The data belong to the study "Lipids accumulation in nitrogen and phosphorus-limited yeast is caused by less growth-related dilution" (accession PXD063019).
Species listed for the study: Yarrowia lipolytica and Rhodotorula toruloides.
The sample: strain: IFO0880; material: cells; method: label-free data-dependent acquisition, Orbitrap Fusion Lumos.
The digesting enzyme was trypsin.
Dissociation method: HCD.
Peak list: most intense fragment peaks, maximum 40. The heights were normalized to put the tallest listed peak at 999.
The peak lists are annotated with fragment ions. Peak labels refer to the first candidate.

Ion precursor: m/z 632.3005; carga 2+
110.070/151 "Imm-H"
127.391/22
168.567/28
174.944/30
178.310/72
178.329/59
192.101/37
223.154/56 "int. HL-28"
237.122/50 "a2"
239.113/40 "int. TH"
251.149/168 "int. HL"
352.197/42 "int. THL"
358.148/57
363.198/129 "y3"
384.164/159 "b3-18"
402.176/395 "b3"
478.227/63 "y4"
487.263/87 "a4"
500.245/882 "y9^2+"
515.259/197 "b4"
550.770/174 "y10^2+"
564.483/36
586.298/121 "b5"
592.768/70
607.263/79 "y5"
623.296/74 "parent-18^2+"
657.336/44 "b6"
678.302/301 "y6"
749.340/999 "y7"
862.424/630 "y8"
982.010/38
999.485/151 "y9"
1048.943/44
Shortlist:
1. YTHLAAEDTSR (0.99)
PTMs: none
Calculated monoisotopic mass: 1262.5891 Da
Share of listed intensity explained: 91%
Cleavages seen: 8 of 10